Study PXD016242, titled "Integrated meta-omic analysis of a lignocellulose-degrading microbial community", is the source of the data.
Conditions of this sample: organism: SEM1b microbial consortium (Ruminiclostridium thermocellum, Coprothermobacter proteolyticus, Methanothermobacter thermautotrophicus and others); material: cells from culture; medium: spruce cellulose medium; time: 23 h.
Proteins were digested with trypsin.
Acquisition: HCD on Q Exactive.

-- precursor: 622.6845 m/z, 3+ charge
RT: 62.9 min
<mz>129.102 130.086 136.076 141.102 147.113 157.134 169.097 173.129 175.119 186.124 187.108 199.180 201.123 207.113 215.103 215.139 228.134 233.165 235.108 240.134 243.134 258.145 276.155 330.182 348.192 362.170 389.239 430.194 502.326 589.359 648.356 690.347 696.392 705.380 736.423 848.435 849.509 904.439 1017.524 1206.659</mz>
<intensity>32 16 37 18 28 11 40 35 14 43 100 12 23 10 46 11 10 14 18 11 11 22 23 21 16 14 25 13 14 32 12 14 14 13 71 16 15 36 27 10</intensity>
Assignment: VDFIK[+57.0215]EDLIFSLLEK 85%; anything else 15%
Formula: C88H140N18O26
Mass error: +7.0 ppm
Bonds covered: 12 of 14
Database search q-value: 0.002
Protein's organism: Acetivibrio thermocellus
Measured neutral mass: 1865.032 Da
Residues the ladder does not order: V1-D2, E6-D7
What each peak is: 129.10 -> y1-18, 130.09 -> y1-17, 147.11 -> y1, 173.13 -> int(SL-28), 187.11 -> a2, 201.12 -> int(SL), 207.11 -> int(FS-28), 215.10 -> b2, 215.14 -> int(LE-28), 235.11 -> int(FS), 243.13 -> int(LE), 258.15 -> y2-18, 276.16 -> y2, 330.18 -> int(IFS-18), 348.19 -> int(IFS), 362.17 -> b3, 389.24 -> y3, 430.19 -> int(K[+57.0215]ED), 502.33 -> y4, 589.36 -> y5, 696.39 -> y11(2+), 736.42 -> y6, 849.51 -> y7, 904.44 -> b7, 1017.52 -> b8, 1206.66 -> y10